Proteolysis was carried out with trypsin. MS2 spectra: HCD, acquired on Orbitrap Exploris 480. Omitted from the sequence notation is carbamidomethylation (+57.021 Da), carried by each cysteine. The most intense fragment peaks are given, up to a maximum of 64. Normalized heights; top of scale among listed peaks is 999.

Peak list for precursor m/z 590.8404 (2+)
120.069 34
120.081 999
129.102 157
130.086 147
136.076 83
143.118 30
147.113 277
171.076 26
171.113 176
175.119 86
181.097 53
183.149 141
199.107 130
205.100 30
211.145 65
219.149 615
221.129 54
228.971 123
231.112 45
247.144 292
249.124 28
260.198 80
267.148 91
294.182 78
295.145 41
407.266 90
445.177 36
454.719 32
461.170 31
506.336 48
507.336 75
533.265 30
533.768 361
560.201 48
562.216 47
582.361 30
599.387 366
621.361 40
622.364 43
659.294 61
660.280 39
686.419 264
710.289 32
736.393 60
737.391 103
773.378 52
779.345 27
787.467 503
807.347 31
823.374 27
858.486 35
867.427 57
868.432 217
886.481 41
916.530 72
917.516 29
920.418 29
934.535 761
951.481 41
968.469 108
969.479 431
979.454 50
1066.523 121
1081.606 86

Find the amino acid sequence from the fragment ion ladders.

Precursor: m/z 590.8404; charge: 2+; neutral mass: 1179.666 Da.

In the y series, reading runs from the C-terminus and begins at water plus a proton (19.018):
y1 175.119: +156.101 = R
y 599.387: +424.268 = residues not identified by this step
y 686.419: +87.032 = S
y 787.467: +101.048 = T
y 934.535: +147.068 = F
y 1081.606: +147.071 = F
Subtract the last y ion from the whole peptide (MH+): 99.07 = V

So far the sequence reads VFFTS(424.268 Da)R, with masses in place of the unread parts.

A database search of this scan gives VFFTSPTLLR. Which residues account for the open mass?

PTLL accounts for the 424.268 gap (calc. 424.269).
The whole peptide comes to 1179.665 Da, against 1179.666 measured.

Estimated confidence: 99%
Fragment matches: 175.119 y1+ | 599.387 y5+ | 686.419 y6+ | 787.467 y7+ | 934.535 y8+ | 1081.606 y9+ | 247.144 b2+ | 582.361 y5-NH3+ | 916.530 y8-H2O+ | 917.516 y8-NH3+ | 219.149 a2+ | 171.113 int PT-CO | 181.097 int PT-H2O | 199.107 int PT | 221.129 int FT-CO | 231.112 int FT-H2O | 249.124 int FT | 267.148 int FF-CO | 295.145 int FF | 120.081 F immonium